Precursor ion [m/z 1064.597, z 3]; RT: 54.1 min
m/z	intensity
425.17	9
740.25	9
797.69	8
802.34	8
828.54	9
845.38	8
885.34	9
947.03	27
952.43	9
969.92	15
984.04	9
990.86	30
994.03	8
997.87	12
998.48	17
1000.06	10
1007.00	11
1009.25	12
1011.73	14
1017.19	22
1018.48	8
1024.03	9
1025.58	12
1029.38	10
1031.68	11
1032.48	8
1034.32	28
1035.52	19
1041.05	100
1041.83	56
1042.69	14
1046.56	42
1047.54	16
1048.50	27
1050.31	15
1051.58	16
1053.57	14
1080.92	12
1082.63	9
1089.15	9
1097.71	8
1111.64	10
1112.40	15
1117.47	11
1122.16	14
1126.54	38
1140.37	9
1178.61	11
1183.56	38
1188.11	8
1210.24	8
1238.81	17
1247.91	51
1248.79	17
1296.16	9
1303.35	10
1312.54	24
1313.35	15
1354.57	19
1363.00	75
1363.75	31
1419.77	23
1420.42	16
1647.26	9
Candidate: ALGLITEENGITSPSAIVGLEKGIPTVVGVEK
Reliability: probable
Modified residues: none
Molecular formula: C142H243N35O47
Calculated mass: 3190.7701 Da
Backbone bonds with an ion: 10 of 31
Organism: Staphylococcus aureus
Measured neutral mass: 3190.769 Da
Annotated peaks: [(828.54, "y8"), (947.03, "y19²⁺"), (990.86, "y20²⁺"), (998.48, "y10 or b10"), (1041.05, "y21²⁺ or y31³⁺"), (1097.71, "y22²⁺ or b22²⁺"), (1111.64, "b11"), (1126.54, "y11"), (1183.56, "y24²⁺"), (1247.91, "y25²⁺"), (1312.54, "y26²⁺"), (1363.00, "y27²⁺"), (1419.77, "y28²⁺")]

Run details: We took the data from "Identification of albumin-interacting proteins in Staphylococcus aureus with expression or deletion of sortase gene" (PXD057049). The sample was prepared from Staphylococcus aureus. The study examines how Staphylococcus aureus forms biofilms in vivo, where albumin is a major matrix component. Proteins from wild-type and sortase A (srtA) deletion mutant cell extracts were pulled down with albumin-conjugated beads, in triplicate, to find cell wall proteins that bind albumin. Experimental condition: genotype: srtA deletion; treatment: albumin bait; extract: albumin pull-down. Protease for the digest: trypsin. Instrument and fragmentation method: LTQ Orbitrap Elite, CID. Fragment masses are of low resolution, good to about 0.5 m/z.